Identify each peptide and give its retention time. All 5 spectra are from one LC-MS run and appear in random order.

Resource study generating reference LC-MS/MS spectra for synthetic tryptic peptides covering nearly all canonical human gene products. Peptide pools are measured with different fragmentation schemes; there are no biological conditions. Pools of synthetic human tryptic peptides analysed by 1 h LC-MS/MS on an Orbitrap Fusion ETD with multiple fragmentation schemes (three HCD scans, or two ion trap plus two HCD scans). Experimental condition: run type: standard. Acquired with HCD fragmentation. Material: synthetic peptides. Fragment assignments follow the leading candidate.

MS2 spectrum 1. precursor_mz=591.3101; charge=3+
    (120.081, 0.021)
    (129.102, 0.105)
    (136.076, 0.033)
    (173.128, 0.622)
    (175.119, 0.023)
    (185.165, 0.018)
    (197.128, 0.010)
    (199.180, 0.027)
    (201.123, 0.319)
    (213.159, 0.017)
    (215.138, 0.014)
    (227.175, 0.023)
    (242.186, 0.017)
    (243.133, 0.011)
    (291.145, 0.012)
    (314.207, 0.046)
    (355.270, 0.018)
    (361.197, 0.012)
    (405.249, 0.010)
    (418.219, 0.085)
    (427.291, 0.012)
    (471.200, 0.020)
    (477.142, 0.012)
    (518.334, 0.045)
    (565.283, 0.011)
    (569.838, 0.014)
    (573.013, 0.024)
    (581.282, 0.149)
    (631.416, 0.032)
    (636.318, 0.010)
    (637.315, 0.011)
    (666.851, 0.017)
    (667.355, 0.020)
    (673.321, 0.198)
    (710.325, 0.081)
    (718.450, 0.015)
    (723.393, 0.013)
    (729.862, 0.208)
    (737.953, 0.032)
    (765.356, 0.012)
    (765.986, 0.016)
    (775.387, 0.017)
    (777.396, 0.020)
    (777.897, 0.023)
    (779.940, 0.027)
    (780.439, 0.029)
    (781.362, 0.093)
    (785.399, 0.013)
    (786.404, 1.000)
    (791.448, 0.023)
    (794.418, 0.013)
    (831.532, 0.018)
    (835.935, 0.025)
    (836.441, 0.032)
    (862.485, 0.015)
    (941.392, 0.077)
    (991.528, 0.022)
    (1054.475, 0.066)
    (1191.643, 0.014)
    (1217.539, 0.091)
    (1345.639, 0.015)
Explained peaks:
immonium Y 136.076
a2 173.128
y1 175.119
internal-VL-CO 185.165
internal-LL-CO 199.180
b2 201.123
internal-VL 213.159
internal-LL 227.175
internal-LK 242.186
y4(2+) 291.145
b3 314.207
internal-LLK 355.270
y2 361.197
internal-LKY 405.249
y3 418.219
b4 427.291
y7(2+) 471.200
internal-LLKY 518.334
internal-KYLC[Carbamidomethyl] 565.283
y4 581.282
y10(2+) 673.321
y5 710.325
b6 718.450
y11(2+) 729.862
y12-H2O(2+) 777.396
y12-NH3(2+) 777.897
y6 781.362
y12(2+) 786.404
b7 831.532
y13(2+) 835.935
y13(2+) isotope 836.441
y7 941.392
y8 1054.475
b10 1191.643
y9 1217.539
y10 1345.639
Likeliest peptide: TVLLKYLC[Carbamidomethyl]AEYGWR
Assignment confidence: 99%
RT (min): 46.4

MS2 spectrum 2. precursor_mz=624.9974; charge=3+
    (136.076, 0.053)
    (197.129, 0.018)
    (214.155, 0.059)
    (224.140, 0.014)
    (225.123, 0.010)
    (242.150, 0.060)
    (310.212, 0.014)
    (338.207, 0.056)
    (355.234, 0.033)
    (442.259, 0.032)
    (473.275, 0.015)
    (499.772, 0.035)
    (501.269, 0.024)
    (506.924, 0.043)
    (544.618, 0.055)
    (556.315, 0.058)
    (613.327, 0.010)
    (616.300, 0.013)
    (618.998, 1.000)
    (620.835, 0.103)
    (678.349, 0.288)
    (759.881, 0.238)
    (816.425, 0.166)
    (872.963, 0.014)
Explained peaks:
immonium Y 136.076
a2 214.155
b2-H2O 224.140
b2-NH3 225.123
b2 242.150
b3-NH3 338.207
b3 355.234
y7(2+) 442.259
y8(2+) 499.772
b4-NH3 501.269
y12(3+) 506.924
y13(3+) 544.618
y9(2+) 556.315
b5-NH3 616.300
prec-H2O(3+) 618.998
y10(2+) 620.835
y11(2+) 678.349
y12(2+) 759.881
y13(2+) 816.425
y14(2+) 872.963
Likeliest peptide: QLLYDELDEVNPRLR
Assignment confidence: 99%
RT (min): 41.9

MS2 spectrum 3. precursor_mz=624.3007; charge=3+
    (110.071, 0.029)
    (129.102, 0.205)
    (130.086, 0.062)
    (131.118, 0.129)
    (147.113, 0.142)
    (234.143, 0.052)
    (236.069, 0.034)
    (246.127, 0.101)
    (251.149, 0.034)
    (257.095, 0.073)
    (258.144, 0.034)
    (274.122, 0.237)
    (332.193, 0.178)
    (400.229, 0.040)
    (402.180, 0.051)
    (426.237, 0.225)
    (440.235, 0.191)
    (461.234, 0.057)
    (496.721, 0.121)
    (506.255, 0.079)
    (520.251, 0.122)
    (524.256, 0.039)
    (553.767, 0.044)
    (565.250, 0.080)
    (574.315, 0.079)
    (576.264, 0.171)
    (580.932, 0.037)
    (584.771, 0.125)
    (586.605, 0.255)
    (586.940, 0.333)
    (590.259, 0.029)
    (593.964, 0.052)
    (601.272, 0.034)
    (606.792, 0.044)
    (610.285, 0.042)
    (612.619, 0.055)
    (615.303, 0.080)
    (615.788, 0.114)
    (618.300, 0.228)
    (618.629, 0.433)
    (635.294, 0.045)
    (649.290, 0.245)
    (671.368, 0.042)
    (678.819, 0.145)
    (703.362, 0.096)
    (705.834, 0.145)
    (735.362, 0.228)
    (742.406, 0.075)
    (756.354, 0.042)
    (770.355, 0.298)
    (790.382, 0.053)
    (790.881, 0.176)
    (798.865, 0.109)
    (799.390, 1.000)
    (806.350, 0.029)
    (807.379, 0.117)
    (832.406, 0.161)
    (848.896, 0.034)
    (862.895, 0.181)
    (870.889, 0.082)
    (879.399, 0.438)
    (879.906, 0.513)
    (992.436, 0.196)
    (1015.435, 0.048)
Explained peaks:
immonium H 110.071
y1-H2O 129.102
y1-NH3 130.086
y1 147.113
a2 246.127
y2-NH3 258.144
b2 274.122
y3 332.193
b3 402.180
b7(2+) 440.235
y4 461.234
y8(2+) 496.721
b8(2+) 520.251
y9(2+) 565.250
y5 574.315
b9(2+) 584.771
y14(3+) 586.605
y14(3+) isotope 586.940
prec-H2O(3+) 618.300
prec-NH3(3+) 618.629
b10(2+) 649.290
b5 671.368
y11(2+) 678.819
y6 703.362
b11(2+) 705.834
y12(2+) 735.362
b6 742.406
b12(2+) 770.355
y13-H2O(2+) 790.382
y13-NH3(2+) 790.881
b13(2+) 798.865
y13(2+) 799.390
y7 832.406
b14(2+) 862.895
y14-NH3(2+) 870.889
y14(2+) 879.399
y14(2+) isotope 879.906
y8 992.436
Likeliest peptide: LC[Carbamidomethyl]QLRAHC[Carbamidomethyl]EELEGQK
Assignment confidence: 99%
RT (min): 20.6

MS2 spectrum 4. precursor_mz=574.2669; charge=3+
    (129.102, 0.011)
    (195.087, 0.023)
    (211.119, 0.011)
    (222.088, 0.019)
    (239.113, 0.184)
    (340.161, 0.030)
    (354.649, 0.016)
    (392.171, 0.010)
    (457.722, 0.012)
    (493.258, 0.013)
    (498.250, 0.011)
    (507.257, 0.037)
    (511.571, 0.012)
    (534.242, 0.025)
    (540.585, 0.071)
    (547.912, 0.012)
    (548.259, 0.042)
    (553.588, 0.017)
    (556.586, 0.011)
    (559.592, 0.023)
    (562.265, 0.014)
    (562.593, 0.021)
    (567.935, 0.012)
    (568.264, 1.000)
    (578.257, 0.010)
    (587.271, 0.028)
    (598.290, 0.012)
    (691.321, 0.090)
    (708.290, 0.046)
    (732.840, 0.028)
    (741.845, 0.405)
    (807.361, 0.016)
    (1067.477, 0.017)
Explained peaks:
a2 211.119
b2 239.113
b3 340.161
y6(2+) 354.649
y3 392.171
b8(2+) 457.722
b9-H2O(2+) 498.250
b9(2+) 507.257
y9(2+) 534.242
y14(3+) 540.585
y5 548.259
prec-H2O(3+) 568.264
b10(2+) 587.271
y10(2+) 598.290
y12(2+) 691.321
y6 708.290
y13-H2O(2+) 732.840
y13(2+) 741.845
y7 807.361
y9 1067.477
Likeliest peptide: THTGEKPYVC[Carbamidomethyl]GVC[Carbamidomethyl]GR
Assignment confidence: 99%
RT (min): 17.4

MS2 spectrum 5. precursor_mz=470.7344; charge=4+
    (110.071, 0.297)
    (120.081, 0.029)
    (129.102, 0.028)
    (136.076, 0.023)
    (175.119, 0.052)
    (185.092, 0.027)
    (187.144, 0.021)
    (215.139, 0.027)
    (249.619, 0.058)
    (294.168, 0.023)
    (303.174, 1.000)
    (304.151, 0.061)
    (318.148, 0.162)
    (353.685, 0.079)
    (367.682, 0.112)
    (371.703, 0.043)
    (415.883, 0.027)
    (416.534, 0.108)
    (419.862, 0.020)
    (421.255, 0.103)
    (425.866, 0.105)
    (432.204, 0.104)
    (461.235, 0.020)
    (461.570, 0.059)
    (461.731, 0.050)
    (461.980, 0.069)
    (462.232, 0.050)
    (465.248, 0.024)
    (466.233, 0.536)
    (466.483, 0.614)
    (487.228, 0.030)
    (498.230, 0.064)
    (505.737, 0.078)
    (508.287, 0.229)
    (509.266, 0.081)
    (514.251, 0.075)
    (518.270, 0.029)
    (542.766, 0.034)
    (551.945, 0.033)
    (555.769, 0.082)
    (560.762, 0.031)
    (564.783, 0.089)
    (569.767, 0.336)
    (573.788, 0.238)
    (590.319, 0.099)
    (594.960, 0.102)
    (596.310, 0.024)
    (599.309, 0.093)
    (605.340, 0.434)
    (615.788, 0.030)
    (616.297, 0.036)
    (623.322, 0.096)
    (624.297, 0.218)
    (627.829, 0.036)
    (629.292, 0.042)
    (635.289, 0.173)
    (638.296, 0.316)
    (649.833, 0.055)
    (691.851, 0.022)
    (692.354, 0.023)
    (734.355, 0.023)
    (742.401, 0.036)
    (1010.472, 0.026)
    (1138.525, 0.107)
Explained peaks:
immonium H 110.071
immonium F 120.081
y1 175.119
internal-PS 185.092
b4(2+) 249.619
y5-H2O(2+) 294.168
y5(2+) 303.174
b5(2+) 318.148
b6(2+) 367.682
y6(2+) 371.703
y10(3+) 415.883
y3 421.255
b10(3+) 425.866
b7(2+) 432.204
y11(3+) 461.570
prec-H2O(4+) 466.233
prec-NH3(4+) 466.483
b12(3+) 487.228
b4 498.230
b8(2+) 505.737
y4 508.287
y8(2+) 509.266
y13(3+) 551.945
b9-H2O(2+) 560.762
y9-H2O(2+) 564.783
b9(2+) 569.767
y9(2+) 573.788
y14(3+) 594.960
y5 605.340
y10(2+) 623.322
b10-H2O(2+) 629.292
b5 635.289
b10(2+) 638.296
y11(2+) 691.851
y11(2+) isotope 692.354
b6 734.355
y6 742.401
b8 1010.472
b9 1138.525
Likeliest peptide: PERDHVEFQHPSFVR
Assignment confidence: 99%
RT (min): 26.0